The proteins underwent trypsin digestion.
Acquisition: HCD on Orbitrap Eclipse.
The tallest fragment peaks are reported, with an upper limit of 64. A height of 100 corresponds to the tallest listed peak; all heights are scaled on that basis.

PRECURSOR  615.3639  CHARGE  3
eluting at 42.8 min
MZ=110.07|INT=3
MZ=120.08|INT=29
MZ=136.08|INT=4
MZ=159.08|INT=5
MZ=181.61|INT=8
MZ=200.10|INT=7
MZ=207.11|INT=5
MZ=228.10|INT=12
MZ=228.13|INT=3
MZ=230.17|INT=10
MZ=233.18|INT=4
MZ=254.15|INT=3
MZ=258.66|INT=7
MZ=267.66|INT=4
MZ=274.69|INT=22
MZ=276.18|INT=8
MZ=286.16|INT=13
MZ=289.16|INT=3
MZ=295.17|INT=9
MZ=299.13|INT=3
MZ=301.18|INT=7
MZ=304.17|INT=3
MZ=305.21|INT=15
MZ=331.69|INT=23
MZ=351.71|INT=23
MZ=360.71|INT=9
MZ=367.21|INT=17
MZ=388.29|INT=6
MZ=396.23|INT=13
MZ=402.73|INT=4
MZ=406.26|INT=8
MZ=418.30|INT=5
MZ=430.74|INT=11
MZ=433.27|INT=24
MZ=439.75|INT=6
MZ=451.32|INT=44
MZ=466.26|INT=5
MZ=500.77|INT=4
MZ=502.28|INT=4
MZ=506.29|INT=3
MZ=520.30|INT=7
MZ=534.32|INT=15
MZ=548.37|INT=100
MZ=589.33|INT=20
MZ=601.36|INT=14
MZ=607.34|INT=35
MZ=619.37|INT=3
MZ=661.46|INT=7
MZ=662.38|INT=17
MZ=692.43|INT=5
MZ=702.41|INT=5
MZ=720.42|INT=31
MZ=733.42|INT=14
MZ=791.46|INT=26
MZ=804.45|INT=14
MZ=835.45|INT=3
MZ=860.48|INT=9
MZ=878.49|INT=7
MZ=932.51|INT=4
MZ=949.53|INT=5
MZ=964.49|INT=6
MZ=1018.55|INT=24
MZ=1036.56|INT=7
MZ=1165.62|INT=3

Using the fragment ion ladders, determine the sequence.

Precursor m/z = 615.3639, charge = 3+, neutral mass = 1843.070 Da.

From a start of water plus a proton (19.018), the y ions read from the C-terminal end:
y1 451.32: +432.30 = K(+304.21)
y2 548.37: +97.05 = P
y3 661.46: +113.09 = L/I
Last y ion to whole peptide (MH+): 1182.62 = a gap that this step does not resolve

We read the b series from the N-terminus, starting from a proton (1.007):
b1 433.27: +432.26 = Q with the terminal +304.21
b2 520.30: +87.03 = S
b3 607.34: +87.04 = S
b4 720.42: +113.08 = L/I
b5 791.46: +71.04 = A
b6 878.49: +87.03 = S
b7 949.53: +71.04 = A
b8 1036.56: +87.03 = S

Given the precursor mass, the b ion at 1036.56 and the y ion at 661.46 break bonds that are 147.06 apart: F

The spectrum is assigned to (+304.21)-QSSLASASFLPK(+304.21), calculated mass 1843.070 Da. The mass differences alone cannot distinguish L from I.

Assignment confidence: high, 99%
Identified fragments: 548.37 is y(2), 451.32 is y(1), 607.34 is b(3), 720.42 is b(4), 120.08 is F immonium, 791.46 is b(5), 1018.55 is b(8)-H2O, 433.27 is b(1), 274.69 is y(2)++, 589.33 is b(3)-H2O, 305.21 is whole tag, 860.48 is b(6)-H2O, 661.46 is y(3), 520.30 is b(2), 878.49 is b(6), 1036.56 is b(8), 692.43 is a(4), 159.08 is internal AS, 702.41 is b(4)-H2O, 949.53 is b(7), 619.37 is y(9)++, 1165.62 is b(9)-H2O